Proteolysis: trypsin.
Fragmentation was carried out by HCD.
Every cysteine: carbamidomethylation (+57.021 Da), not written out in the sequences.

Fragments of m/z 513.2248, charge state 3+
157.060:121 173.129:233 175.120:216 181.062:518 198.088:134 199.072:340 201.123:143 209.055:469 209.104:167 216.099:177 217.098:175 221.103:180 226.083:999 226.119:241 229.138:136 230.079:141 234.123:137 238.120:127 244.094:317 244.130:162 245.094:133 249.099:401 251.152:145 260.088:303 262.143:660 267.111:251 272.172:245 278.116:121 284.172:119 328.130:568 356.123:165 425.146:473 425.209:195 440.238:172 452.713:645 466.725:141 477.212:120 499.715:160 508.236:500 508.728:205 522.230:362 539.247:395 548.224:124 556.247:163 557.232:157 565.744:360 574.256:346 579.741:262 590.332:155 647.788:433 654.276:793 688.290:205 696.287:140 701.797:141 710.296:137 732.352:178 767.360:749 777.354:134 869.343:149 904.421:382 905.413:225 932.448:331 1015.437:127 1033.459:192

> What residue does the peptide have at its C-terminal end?
K (lysine).

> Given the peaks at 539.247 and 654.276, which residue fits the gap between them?
Gap: 115.029 | Match: aspartate (D) | Residue mass: 115.027

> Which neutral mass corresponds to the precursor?
1536.653 Da, which is the difference m/z − 1.00728 multiplied by 3.

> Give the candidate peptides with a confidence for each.
ENFNEHIDNYDK
Est. probability: 0.99
Other candidates: -

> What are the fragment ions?
216.099 is a(2); 226.083 is b(2)-18; 230.079 is int(DN); 244.094 is b(2); 244.130 is y(2)-18; 249.099 is int(EH-18); 251.152 is int(HI); 262.143 is y(2); 267.111 is int(EH); 278.116 is int(NY); 425.209 is y(3); 452.713 is y(7)^2; 508.236 is y(8)-18^2; 508.728 is y(8)-17^2; 539.247 is y(4); 548.224 is b(9)-18^2; 557.232 is b(9)^2; 565.744 is y(9)-17^2; 574.256 is y(9)^2; 647.788 is y(10)^2; 654.276 is y(5); 696.287 is b(11)^2; 767.360 is y(6); 904.421 is y(7); 1033.459 is y(8)

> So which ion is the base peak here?
The annotation at m/z 226.083 is b(2)-18, which stands for the first 2 residues (EN), charge 1+ after loss of water.